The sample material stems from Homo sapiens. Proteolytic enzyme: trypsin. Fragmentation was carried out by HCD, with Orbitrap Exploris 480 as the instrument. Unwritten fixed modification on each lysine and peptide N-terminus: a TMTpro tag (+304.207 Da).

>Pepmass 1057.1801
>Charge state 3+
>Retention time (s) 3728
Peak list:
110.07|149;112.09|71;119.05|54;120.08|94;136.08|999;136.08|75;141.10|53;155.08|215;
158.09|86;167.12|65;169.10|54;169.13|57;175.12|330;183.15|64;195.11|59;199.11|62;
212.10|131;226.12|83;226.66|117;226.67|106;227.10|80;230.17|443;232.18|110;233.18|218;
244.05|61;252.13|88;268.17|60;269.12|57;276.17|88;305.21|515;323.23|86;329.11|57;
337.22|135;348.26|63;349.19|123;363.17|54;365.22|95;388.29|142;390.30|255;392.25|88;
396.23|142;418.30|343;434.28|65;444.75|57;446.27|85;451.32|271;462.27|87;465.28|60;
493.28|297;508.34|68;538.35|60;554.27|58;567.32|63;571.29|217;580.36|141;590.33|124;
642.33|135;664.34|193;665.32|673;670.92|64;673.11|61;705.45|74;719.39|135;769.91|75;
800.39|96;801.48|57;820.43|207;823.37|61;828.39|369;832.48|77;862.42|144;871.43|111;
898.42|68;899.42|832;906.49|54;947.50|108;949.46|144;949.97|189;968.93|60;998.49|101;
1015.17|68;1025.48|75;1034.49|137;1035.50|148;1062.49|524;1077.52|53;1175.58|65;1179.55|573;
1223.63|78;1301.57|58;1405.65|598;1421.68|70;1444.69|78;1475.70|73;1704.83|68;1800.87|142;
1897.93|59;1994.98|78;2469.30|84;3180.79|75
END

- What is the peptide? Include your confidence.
  GGMDYAYIPPPGLQPEPGYGYAPNQGR, 98%

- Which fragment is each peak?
  imm. Y 136.08
b6 899.42
b4 665.32
y13 1405.65
y11 1179.55
b7 1062.49
tag ion 305.21
b5 828.39
y1 175.12
int. PPGLQ 493.28
y5 571.29
int. PG 155.08
y18^2 isotope 949.97
a7 isotope 1035.50
y8 862.42
y18^2 949.46
int. PGLQ 396.23
y17 1800.87
a7 1034.49
y6 642.33
int. PN 212.10
int. PPPGLQ 590.33
int. PPPG 349.19
a6 871.43
a5 800.39
int. PPGL 365.22
int. PPG 252.13
int. PPPGL 462.27
y1-NH3 158.09
int. QP 226.12
int. PE 227.10
y19 1994.98
y9 1025.48
imm. R-NH3 112.09
b8 1175.58
int. PP-CO 167.12
int. PE-CO 199.11
int. PGL 268.17
int. PP 195.11
y18 1897.93
y5-NH3 554.27
int. AP 169.10
int. AP-CO 141.10

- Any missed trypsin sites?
  There are none.